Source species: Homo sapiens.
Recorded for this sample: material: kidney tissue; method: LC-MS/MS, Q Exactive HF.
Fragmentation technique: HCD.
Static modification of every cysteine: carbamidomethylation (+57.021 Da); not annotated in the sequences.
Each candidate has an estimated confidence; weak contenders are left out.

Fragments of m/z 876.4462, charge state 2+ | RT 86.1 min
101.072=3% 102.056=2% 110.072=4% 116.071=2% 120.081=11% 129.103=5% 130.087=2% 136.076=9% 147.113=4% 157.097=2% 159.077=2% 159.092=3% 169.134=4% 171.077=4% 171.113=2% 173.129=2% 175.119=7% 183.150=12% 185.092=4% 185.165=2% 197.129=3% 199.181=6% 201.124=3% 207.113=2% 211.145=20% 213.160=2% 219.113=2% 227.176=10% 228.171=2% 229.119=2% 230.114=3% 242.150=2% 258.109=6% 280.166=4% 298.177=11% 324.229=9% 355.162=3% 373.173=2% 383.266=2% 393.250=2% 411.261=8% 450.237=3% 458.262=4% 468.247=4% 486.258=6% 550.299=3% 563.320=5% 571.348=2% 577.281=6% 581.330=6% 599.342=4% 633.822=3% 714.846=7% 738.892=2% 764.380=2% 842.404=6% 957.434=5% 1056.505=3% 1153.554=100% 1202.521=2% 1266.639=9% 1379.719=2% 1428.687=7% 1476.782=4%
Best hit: STSPLLPVDYEEFVR (firm)
Modified residues: none
Elemental formula: C80H122N18O26
Calculated monoisotopic mass: 1750.8778 Da
Explained intensity: 79%
Protein: Glycogen [starch] synthase, muscle (GYS1, P13807)
Position in protein: 484-498
Neutral mass: 1750.878 Da
Order not shown by the fragments: S1-S3, Y10-E11, E12-V14
Identified fragments: immonium E 102.056, immonium F 120.081, immonium Y 136.076, internal SP-CO 157.097, internal PV-CO 169.134, b(2)-H2O 171.077, y(1) 175.119, internal PL-CO 183.150, internal SP 185.092, internal PV 197.129, internal LL-CO 199.181, internal PL 211.145, internal LL 227.176, b(3)-H2O 258.109, internal SPL-H2O 280.166, internal SPL 298.177, internal PLL 324.229, b(4)-H2O 355.162, b(4) 373.173, internal SPLL 411.261, a(5) 458.262, b(5)-H2O 468.247, b(5) 486.258, y(4) 550.299, a(6) 571.348, y(9)^2+ 577.281, b(6)-H2O 581.330, b(6) 599.342, y(10)^2+ 633.822, y(12)^2+ 738.892, y(6) 842.404, y(7) 957.434, y(8) 1056.505, y(9) 1153.554, y(10) 1266.639, y(11) 1379.719, y(12) 1476.782